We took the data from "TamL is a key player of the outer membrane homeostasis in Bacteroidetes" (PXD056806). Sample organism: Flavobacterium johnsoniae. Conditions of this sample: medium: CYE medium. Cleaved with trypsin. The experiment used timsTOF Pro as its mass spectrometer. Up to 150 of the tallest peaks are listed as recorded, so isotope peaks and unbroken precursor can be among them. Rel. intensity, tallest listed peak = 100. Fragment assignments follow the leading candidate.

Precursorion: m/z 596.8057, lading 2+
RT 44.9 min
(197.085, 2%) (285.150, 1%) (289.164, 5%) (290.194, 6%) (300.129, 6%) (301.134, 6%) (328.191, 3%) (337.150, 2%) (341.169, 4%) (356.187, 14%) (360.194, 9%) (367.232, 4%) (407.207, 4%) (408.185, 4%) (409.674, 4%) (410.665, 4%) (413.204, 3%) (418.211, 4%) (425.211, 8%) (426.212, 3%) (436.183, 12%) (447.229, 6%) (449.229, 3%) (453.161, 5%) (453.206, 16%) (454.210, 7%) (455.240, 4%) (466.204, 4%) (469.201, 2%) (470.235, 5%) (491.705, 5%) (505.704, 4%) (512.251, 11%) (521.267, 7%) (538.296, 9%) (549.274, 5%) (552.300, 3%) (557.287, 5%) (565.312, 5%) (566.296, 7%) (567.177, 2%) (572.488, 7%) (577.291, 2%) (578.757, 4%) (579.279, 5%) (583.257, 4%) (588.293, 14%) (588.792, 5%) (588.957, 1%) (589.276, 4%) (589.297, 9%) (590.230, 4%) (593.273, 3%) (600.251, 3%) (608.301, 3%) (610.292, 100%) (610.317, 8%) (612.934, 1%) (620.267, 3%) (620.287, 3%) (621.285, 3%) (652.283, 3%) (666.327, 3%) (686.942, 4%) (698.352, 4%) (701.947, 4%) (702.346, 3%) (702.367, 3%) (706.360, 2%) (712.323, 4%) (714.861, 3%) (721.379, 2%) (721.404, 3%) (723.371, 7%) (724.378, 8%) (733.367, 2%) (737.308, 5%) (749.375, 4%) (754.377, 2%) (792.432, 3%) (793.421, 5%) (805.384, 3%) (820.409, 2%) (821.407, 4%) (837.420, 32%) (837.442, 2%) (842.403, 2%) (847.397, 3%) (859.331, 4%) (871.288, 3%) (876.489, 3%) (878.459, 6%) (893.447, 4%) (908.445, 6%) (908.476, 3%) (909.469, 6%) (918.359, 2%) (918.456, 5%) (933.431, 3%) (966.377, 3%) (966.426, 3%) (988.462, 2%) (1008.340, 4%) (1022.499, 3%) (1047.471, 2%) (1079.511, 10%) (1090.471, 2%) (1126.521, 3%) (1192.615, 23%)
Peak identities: 285.150 b3, 289.164 y2, 300.129 int. NAN, 356.187 b4, 360.194 y3, 436.183 int. YSAN, 447.229 y4, 453.206 b5-NH3, 454.210 b5-NH3 M+1, 470.235 b5, 565.312 b6-H2O, 566.296 b6-NH3, 588.293 precursor-NH3 2+, 588.792 precursor-NH3 2+ M+1, 593.273 y5-NH3, 610.292 y5, 706.360 y6-NH3, 723.371 y6, 820.409 y7-NH3, 837.420 y7, 908.445 y8, 1022.499 y9, 1079.511 y10
ID: LGNANIYSANR - 0.99
Mods: none
Chemical formula: C50H81N17O17
Error: -2.3 ppm
Explained intensity: 44%
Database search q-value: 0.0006
Protein: Porin (SAMN05444388_101124, A0A1M5FVJ1)
Residues: 279-289
Cleavage: one end was not made by the enzyme
Residues whose order the peaks leave open: N10-R11